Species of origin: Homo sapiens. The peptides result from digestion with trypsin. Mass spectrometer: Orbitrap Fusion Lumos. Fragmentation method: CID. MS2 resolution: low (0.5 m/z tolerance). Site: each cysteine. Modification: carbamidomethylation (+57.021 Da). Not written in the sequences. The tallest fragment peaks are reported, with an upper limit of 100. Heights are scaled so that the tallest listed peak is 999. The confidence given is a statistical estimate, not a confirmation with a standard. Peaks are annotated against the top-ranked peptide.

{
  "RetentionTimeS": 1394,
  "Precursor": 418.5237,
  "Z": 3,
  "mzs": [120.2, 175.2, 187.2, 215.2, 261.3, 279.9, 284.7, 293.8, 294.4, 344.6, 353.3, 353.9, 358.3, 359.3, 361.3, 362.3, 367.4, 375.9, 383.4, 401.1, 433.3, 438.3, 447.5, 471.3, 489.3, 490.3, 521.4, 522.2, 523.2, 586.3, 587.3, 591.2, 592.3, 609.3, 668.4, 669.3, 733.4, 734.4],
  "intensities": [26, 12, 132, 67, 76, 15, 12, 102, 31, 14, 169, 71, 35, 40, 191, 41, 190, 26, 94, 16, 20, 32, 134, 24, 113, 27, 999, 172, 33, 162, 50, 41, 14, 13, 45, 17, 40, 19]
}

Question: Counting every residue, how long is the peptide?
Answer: Residue count: 9.

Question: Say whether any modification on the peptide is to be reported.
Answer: No, none.

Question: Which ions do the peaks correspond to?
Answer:
- y1 +R, 175.2
- y2 +W, 361.3
- y3 +C, 521.4
- y3²⁺, 261.3
- y4 +F, 668.4
- y5²⁺ +P, 383.4
- b4, 489.3
- b5 +P, 586.3
- b5²⁺, 293.8
- b6 +F, 733.4
- b6²⁺, 367.4
- b7²⁺ +C, 447.5
- b4-H2O, 471.3
- b6-H2O²⁺, 358.3
- b7-H2O²⁺, 438.3
- F immonium, 120.2
- y2+i, 362.3
- b4+i, 490.3
- y3+i, 522.2
- b5+i, 587.3
- y4+i, 669.3
- b6+i, 734.4

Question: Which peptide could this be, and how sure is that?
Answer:
1. THSYPFCWR 0.98

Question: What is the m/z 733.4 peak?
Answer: The signal at m/z 733.4 corresponds to b6, namely the first 6 residues (THSYPF), charge 1+.